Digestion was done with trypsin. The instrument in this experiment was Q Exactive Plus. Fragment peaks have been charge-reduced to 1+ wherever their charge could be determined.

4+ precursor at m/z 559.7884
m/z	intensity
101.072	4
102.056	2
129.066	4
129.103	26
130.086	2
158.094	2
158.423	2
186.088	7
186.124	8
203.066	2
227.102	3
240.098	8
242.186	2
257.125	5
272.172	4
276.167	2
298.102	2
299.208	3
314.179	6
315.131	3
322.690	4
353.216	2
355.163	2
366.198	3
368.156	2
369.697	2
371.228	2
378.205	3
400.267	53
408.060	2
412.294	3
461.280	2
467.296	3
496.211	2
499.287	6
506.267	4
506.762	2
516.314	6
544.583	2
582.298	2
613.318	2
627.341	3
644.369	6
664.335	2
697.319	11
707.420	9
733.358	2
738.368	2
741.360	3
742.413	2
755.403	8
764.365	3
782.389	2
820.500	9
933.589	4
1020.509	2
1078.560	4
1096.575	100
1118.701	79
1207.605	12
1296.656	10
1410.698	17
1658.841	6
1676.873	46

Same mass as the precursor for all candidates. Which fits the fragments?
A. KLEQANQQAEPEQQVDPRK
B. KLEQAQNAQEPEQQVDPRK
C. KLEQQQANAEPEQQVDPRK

C (KLEQQQANAEPEQQVDPRK). Number of matched b and y ions: 10 for A, 9 for B and 15 for C.

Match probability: 0.99
Peak labels:
400.267 → y(3)
742.413 → y(6)
1096.575 → y(9)
366.198 → y(9)³⁺
613.318 → y(10)²⁺
1296.656 → y(11)
1410.698 → y(12)
242.186 → b(2)
371.228 → b(3)
499.287 → b(4)
627.341 → b(5)
314.179 → b(5)²⁺
755.403 → b(6)
378.205 → b(6)²⁺
506.267 → b(9)²⁺
129.103 → y(1)-H2O
130.086 → y(1)-NH3
1078.560 → y(9)-H2O
1207.605 → y(10)-H2O
353.216 → b(3)-H2O
369.697 → b(6)-NH3²⁺
158.094 → AN-CO internal
186.088 → AN internal
227.102 → EP internal
257.125 → QQ internal
315.131 → NAE internal
355.163 → PEQ internal
697.319 → PEQQVD internal
101.072 → imm. Q
102.056 → imm. E